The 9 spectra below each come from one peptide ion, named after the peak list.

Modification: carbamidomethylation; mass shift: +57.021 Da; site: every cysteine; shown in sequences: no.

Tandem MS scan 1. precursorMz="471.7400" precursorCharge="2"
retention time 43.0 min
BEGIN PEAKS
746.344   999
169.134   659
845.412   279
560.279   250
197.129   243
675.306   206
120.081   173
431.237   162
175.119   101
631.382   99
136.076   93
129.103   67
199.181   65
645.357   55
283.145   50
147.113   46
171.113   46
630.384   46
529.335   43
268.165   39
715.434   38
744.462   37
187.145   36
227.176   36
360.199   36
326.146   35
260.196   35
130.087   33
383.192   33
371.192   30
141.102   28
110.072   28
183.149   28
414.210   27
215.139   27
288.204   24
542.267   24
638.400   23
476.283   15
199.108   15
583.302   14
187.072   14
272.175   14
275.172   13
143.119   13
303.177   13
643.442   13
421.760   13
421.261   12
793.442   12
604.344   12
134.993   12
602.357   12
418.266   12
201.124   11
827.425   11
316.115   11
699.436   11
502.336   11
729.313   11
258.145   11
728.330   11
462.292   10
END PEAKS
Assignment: PVADEAGQR 90%
Formula: C38H63N13O15
Peaks accounted for: 143.119 [internal VA-CO] | 169.134 [a2] | 171.113 [internal VA] | 175.119 [y1] | 187.072 [internal AD] | 197.129 [b2] | 268.165 [b3] | 303.177 [y2] | 316.115 [internal ADE] | 360.199 [y3] | 383.192 [b4] | 414.210 [y4-NH3] | 431.237 [y4] | 542.267 [y5-H2O] | 560.279 [y5] | 675.306 [y6] | 728.330 [y7-H2O] | 729.313 [y7-NH3] | 746.344 [y7] | 845.412 [y8]

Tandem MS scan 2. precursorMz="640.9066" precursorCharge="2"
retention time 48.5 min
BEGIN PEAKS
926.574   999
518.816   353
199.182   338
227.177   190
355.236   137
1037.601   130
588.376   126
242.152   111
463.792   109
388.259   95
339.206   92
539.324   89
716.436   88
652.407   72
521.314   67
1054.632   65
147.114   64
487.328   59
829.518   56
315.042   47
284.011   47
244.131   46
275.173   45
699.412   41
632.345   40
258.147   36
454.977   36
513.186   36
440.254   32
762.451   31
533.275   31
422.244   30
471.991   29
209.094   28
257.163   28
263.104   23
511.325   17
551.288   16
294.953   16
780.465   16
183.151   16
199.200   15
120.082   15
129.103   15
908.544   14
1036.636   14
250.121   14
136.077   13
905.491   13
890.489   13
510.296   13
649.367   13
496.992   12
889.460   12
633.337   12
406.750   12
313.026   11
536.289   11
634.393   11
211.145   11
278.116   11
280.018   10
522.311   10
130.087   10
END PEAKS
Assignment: LLQPLQTVIQK 99%
Formula: C59H105N15O16
Peaks accounted for: 129.103 [y1-H2O] | 130.087 [y1-NH3] | 147.114 [y1] | 183.151 [internal PL-CO] | 199.182 [a2] | 211.145 [internal PL] | 227.177 [b2] | 242.152 [internal LQ] | 257.163 [y2-H2O] | 258.147 [y2-NH3] | 275.173 [y2] | 339.206 [internal LQP] | 355.236 [b3] | 388.259 [y3] | 406.750 [y7-NH3^2] | 440.254 [internal PLQT] | 463.792 [y8^2] | 487.328 [y4] | 518.816 [y9-H2O^2] | 539.324 [internal PLQTV] | 588.376 [y5] | 652.407 [internal PLQTVI] | 699.412 [y6-NH3] | 716.436 [y6] | 829.518 [y7] | 926.574 [y8] | 1037.601 [y9-NH3] | 1054.632 [y9]

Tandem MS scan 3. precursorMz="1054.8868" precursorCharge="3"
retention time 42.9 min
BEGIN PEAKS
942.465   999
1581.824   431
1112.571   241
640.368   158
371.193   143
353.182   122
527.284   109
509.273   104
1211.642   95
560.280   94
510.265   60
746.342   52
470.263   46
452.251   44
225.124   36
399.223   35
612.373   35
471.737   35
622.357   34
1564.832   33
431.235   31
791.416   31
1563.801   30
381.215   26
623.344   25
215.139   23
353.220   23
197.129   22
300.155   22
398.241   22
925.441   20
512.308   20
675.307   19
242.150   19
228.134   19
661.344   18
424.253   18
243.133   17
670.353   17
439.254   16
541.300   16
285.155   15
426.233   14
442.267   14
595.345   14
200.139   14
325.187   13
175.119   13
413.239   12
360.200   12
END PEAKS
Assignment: (+43.01)-AANCINIPLMRQRELQVGIPVADEAGQR 90%
Formula: C132H224N44O42S2
Peaks accounted for: 175.119 [y1] | 197.129 [internal PV] | 200.139 [internal IN-CO] | 215.139 [internal EL-CO] | 225.124 [internal EL-H2O] | 228.134 [internal IN] | 242.150 [internal LQ] | 243.133 [internal EL] | 285.155 [internal QVG] | 325.187 [internal NIP] | 353.182 [internal ELQ-H2O] | 360.200 [y3] | 371.193 [internal ELQ] | 398.241 [internal LQVG] | 431.235 [y4] | 470.263 [internal ELQV] | 471.737 [y9^2] | 560.280 [y5] | 661.344 [y13-H2O^2] | 670.353 [y13^2] | 675.307 [y6] | 746.342 [y7] | 791.416 [b13^2] | 925.441 [y9-NH3] | 942.465 [y9] | 1112.571 [y11] | 1211.642 [y12] | 1563.801 [b13-H2O] | 1581.824 [b13]

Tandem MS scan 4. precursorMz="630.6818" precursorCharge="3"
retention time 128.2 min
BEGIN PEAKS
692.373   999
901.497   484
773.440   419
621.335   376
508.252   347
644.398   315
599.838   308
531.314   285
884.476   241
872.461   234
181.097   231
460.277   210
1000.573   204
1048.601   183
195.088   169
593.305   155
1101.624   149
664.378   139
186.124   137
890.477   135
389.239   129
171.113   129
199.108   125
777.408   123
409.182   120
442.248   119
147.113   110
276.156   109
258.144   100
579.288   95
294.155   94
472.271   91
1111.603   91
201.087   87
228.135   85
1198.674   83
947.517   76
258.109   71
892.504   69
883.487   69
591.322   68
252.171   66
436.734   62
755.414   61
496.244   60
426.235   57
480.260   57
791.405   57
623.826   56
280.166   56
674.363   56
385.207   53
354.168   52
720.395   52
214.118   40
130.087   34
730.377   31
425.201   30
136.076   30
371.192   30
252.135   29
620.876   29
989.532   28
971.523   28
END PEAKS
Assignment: (+43.01)-HVDILAPTVQELAALEK 99%
Formula: C84H140N22O27
Peaks accounted for: 130.087 [y1-NH3] | 147.113 [y1] | 171.113 [internal PT-CO] | 181.097 [internal PT-H2O] | 199.108 [internal PT] | 228.135 [internal VQ] | 258.109 [internal QE] | 258.144 [y2-H2O] | 276.156 [y2] | 371.192 [internal QEL] | 385.207 [internal ELAA] | 389.239 [y3] | 426.235 [internal PTVQ] | 436.734 [b8-H2O^2] | 442.248 [y8-H2O^2] | 460.277 [y4] | 480.260 [a4] | 508.252 [b4] | 531.314 [y5] | 591.322 [y11-NH3^2] | 599.838 [y11^2] | 621.335 [b5] | 623.826 [b11^2] | 644.398 [y6] | 664.378 [a6] | 674.363 [b6-H2O] | 692.373 [b6] | 773.440 [y7] | 872.461 [b16^2] | 883.487 [y8-H2O] | 884.476 [y8-NH3] | 890.477 [b8] | 901.497 [y8] | 971.523 [b9-H2O] | 1000.573 [y9] | 1101.624 [y10] | 1198.674 [y11]

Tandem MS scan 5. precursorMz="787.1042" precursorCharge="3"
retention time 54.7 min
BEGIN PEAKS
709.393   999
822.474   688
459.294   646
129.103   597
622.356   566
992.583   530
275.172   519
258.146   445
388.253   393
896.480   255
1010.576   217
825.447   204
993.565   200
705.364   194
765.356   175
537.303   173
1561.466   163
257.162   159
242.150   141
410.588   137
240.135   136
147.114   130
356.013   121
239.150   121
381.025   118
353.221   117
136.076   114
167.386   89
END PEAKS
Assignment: KIGSSPSPAALSAAEGLISYAIQK 90%
Formula: C105H175N27O34
Peaks accounted for: 129.103 [y1-H2O] | 136.076 [immonium Y] | 147.114 [y1] | 240.135 [internal PAA] | 242.150 [internal IQ] | 257.162 [y2-H2O] | 258.146 [y2-NH3] | 275.172 [y2] | 353.221 [internal PAAL] | 388.253 [y3] | 459.294 [y4] | 537.303 [internal PSPAAL] | 622.356 [y5] | 709.393 [y6] | 822.474 [y7] | 825.447 [b9] | 896.480 [b10] | 992.583 [y9]

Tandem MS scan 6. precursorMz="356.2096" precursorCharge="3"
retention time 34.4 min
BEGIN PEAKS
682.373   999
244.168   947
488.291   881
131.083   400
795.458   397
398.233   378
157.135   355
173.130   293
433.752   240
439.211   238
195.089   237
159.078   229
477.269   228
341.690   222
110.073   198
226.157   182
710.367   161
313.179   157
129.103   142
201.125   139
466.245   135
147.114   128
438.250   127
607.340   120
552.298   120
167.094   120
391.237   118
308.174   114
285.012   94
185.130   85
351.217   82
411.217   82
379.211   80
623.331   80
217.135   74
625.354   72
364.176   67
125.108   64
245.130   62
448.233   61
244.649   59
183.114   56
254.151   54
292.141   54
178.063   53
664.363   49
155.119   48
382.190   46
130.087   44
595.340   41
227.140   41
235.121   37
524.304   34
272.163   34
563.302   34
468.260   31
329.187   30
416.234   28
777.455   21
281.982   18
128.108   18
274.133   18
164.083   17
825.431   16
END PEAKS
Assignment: LSAIGHPFPK 99%
Formula: C51H79N13O12
Peaks accounted for: 110.073 [immonium H] | 129.103 [y1-H2O] | 130.087 [y1-NH3] | 131.083 [internal SA-CO] | 147.114 [y1] | 157.135 [internal AI-CO] | 159.078 [internal SA] | 167.094 [internal GH-CO] | 173.130 [a2] | 183.114 [b2-H2O] | 185.130 [internal AI] | 195.089 [internal GH] | 201.125 [b2] | 217.135 [internal PF-CO] | 226.157 [y2-H2O] | 227.140 [y2-NH3] | 235.121 [internal HP] | 244.168 [y2] | 244.649 [y4^2] | 245.130 [internal PF] | 254.151 [b3-H2O] | 272.163 [b3] | 292.141 [internal GHP] | 308.174 [internal IGH] | 313.179 [y5^2] | 329.187 [internal SAIG] | 341.690 [y6^2] | 379.211 [internal AIGH] | 382.190 [internal HPF] | 391.237 [y3] | 398.233 [y7^2] | 433.752 [y8^2] | 439.211 [internal GHPF] | 468.260 [y9-H2O^2] | 477.269 [y9^2] | 488.291 [y4] | 625.354 [y5] | 682.373 [y6] | 795.458 [y7]

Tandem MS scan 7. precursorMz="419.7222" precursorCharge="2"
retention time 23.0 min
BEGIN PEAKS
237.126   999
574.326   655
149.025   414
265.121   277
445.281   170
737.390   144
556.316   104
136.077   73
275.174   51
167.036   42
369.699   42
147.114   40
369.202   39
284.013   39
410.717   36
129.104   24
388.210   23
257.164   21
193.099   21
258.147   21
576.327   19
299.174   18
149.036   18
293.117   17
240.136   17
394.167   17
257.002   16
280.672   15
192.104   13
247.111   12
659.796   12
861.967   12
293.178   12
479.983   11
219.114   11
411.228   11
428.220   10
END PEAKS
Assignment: TYEGIQK 99%
Formula: C37H59N9O13
Peaks accounted for: 129.104 [y1-H2O] | 136.077 [immonium Y] | 147.114 [y1] | 237.126 [a2] | 247.111 [b2-H2O] | 257.164 [y2-H2O] | 258.147 [y2-NH3] | 265.121 [b2] | 275.174 [y2] | 293.117 [internal YE] | 299.174 [internal GIQ] | 369.202 [y6^2] | 394.167 [b3] | 410.717 [precursor-H2O^2] | 428.220 [internal EGIQ] | 445.281 [y4] | 556.316 [y5-H2O] | 574.326 [y5] | 737.390 [y6]

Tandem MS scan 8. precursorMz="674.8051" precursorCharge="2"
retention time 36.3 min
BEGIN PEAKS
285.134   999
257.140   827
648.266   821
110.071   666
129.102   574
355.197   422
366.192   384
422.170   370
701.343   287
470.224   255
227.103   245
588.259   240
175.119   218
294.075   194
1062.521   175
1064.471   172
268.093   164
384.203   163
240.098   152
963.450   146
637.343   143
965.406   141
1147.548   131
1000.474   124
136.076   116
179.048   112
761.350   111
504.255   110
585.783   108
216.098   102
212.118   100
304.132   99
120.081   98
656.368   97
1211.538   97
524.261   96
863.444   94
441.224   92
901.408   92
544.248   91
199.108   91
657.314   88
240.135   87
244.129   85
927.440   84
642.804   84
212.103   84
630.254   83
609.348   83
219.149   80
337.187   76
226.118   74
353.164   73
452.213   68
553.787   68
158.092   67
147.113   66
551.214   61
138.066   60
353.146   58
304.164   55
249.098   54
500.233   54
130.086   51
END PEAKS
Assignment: HFVGM(+15.99)LPEKDC 99%
Formula: C58H89N15O18S2
Peaks accounted for: 110.071 [immonium H] | 120.081 [immonium F] | 179.048 [y1] | 199.108 [internal PE-CO] | 227.103 [internal PE] | 244.129 [internal KD] | 257.140 [a2] | 285.134 [b2] | 294.075 [y2] | 304.132 [internal VGM(+15.99)] | 304.164 [internal FVG] | 337.187 [internal PEK-H2O] | 355.197 [internal PEK] | 366.192 [b3-H2O] | 384.203 [b3] | 422.170 [y3] | 441.224 [b4] | 470.224 [internal PEKD] | 524.261 [b5-CH4SO] | 551.214 [y4] | 585.783 [b10^2] | 588.259 [b5] | 630.254 [y5-H2O] | 637.343 [b6-CH4SO] | 642.804 [precursor-CH4SO^2] | 648.266 [y5] | 701.343 [b6] | 761.350 [y6] | 863.444 [b8-CH4SO] | 901.408 [y8-CH4SO] | 927.440 [b8] | 965.406 [y8] | 1000.474 [y9-CH4SO] | 1064.471 [y9] | 1147.548 [y10-CH4SO] | 1211.538 [y10]

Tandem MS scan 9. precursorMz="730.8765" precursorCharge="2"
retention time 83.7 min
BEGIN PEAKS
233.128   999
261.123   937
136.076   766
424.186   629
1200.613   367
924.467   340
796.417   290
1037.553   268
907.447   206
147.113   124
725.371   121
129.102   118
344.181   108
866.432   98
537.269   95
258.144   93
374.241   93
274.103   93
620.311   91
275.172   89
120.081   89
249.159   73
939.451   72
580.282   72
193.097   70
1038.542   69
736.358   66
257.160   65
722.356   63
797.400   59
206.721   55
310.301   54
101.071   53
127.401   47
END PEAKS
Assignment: PYYIQASTYVQK 99%
Formula: C69H101N15O20
Peaks accounted for: 101.071 [immonium Q] | 129.102 [y1-H2O] | 136.076 [immonium Y] | 147.113 [y1] | 233.128 [a2] | 257.160 [y2-H2O] | 258.144 [y2-NH3] | 261.123 [b2] | 275.172 [y2] | 374.241 [y3] | 424.186 [b3] | 537.269 [b4] | 722.356 [precursor-NH3^2] | 725.371 [y6] | 736.358 [b6] | 796.417 [y7] | 907.447 [y8-NH3] | 924.467 [y8] | 1037.553 [y9] | 1200.613 [y10]

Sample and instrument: Derived from Homo sapiens. Tandem mass spectra were obtained by HCD.